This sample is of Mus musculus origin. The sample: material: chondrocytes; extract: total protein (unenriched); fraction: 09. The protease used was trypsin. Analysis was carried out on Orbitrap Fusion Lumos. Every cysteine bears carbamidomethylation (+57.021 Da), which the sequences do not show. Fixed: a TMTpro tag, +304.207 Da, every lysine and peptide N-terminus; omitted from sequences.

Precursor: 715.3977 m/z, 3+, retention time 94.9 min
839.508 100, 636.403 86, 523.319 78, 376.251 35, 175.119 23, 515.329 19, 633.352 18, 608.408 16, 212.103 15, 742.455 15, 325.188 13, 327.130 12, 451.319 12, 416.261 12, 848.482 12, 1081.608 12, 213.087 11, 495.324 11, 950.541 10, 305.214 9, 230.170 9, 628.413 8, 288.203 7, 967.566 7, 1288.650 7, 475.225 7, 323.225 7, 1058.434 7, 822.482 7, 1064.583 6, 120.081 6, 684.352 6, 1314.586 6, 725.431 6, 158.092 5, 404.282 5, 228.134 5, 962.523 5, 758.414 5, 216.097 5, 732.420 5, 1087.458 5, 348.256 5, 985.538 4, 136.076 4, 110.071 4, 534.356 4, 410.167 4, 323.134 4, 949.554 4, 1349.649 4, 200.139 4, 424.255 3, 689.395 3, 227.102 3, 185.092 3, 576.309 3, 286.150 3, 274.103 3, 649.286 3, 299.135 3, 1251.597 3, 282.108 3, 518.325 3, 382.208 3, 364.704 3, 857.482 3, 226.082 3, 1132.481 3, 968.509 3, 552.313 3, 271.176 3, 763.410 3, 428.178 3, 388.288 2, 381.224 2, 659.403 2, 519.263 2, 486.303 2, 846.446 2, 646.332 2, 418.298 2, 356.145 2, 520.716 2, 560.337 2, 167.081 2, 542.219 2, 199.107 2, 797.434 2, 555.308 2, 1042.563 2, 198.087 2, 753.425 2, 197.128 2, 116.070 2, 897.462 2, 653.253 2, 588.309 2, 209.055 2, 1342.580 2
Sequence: AFLPDNTNQPNIVQLR
Confidence: near certain
PTMs: only the fixed ones | Precursor mass error: +0.1 ppm | Matched intensity: 73% | Source protein: Protein transport protein Sec31A (Sec31a, Q3UPL0) | Position in protein: 767-782 | Measured neutral mass: 2143.171 Da
Marked peaks: Imm-F = 120.081, y1-NH3 = 158.092, y1 = 175.119, int. PD-CO = 185.092, int. NT-H2O = 198.087, int. NI-CO = 200.139, int. PN = 212.103, int. PD = 213.087, int. NT = 216.097, int. NI = 228.134, y2-NH3 = 271.176, y2 = 288.203, cleaved tag = 305.214, int. PNI = 325.188, int. PDN = 327.130, a1 = 348.256, b1 = 376.251, y3 = 416.261, int. PNIV = 424.255, int. PDNT = 428.178, a2 = 495.324, y4 = 515.329, b2 = 523.319, int. PDNTN = 542.219, int. PNIVQ = 552.313, a3 = 608.408, y5 = 628.413, b3 = 636.403, y6-NH3 = 725.431, y6 = 742.455, y7-NH3 = 822.482, y7 = 839.508, b5 = 848.482, y8-NH3 = 950.541, b6 = 962.523, y8 = 967.566, y9-NH3 = 1064.583, y9 = 1081.608, b9-NH3 = 1288.650